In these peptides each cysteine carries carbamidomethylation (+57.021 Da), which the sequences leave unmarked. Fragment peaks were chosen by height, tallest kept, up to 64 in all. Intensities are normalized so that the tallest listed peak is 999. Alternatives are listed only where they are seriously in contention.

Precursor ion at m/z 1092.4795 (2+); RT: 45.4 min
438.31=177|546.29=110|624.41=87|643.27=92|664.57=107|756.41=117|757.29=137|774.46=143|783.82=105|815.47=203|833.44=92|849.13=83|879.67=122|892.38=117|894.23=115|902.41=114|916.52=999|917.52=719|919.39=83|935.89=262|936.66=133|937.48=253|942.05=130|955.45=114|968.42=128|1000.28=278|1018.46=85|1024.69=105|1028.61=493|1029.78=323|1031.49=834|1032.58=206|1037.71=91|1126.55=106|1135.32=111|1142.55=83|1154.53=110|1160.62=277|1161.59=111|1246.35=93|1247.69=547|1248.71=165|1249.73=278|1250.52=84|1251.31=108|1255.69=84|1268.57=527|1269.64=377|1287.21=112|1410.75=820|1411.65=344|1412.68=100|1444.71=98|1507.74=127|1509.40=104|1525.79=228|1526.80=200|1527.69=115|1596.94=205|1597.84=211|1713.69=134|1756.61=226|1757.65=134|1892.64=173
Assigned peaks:
438.31 → y3
815.47 → y6
916.52 → y7
1031.49 → y8
1160.62 → y9
1247.69 → y10
624.41 → y10(2+)
1410.75 → y11
1525.79 → y12
1000.28 → y16(2+)
774.46 → b7
937.48 → b8
1268.57 → b11
1507.74 → y12-H2O
756.41 → b7-H2O
757.29 → b7-NH3
919.39 → b8-H2O
917.52 → y7 M+1
1032.58 → y8 M+1
1161.59 → y9 M+1
1248.71 → y10 M+1
1269.64 → b11 M+1
1411.65 → y11 M+1
1526.80 → y12 M+1
Match: GQELCADYSEN(deam)TFTEYKK
Conf.: 99%
Elemental formula: C94H138N22O36S
Intensity explained: 59%
Cleavages seen: 9 of 17
Measured neutral mass: 2182.944 Da

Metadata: Organism(s): Homo sapiens. Cleavage enzyme: trypsin. Run on LTQ Orbitrap Elite, fragmented with CID. Low-resolution MS/MS; allow 0.5 m/z on fragment masses.